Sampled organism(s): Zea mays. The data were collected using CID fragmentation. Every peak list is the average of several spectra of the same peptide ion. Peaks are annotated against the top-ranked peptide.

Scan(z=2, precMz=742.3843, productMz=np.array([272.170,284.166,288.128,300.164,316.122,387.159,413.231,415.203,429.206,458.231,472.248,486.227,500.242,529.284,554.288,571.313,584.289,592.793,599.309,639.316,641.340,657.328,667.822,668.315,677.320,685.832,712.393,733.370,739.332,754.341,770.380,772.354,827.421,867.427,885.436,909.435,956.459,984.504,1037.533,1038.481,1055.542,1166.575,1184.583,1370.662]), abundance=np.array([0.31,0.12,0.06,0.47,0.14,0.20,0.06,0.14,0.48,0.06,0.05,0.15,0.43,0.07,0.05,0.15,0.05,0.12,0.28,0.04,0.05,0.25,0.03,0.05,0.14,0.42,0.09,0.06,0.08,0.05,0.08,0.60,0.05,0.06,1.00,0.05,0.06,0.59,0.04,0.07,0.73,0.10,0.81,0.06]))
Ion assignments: {"a2": 272.170, "y2": 284.166, "int. WE-CO": 288.128, "b2": 300.164, "int. WE": 316.122, "int. WEA": 387.159, "int. EAVL": 413.231, "y3": 415.203, "b3": 429.206, "a4": 472.248, "int. WEAV": 486.227, "b4": 500.242, "a5": 571.313, "y10^2+": 592.793, "b5": 599.309, "y5-H2O": 639.316, "y5": 657.328, "y11-NH3^2+": 677.320, "y11^2+": 685.832, "b6": 712.393, "parent-H2O^2+": 733.370, "y6-H2O": 754.341, "y6": 772.354, "b7": 827.421, "y7-H2O": 867.427, "y7": 885.436, "b8": 956.459, "y8": 984.504, "y9-H2O": 1037.533, "y9": 1055.542, "y10-H2O": 1166.575, "y10": 1184.583, "y11": 1370.662}
Best hit: IWEAVLDELMHK
Probability correct: 99%
Alternatives: none
Chemical formula: C68H106N16O19S
Calculated monoisotopic mass: 1482.7541 Da
Intensity explained: 93%
Order not shown by the fragments: H11-K12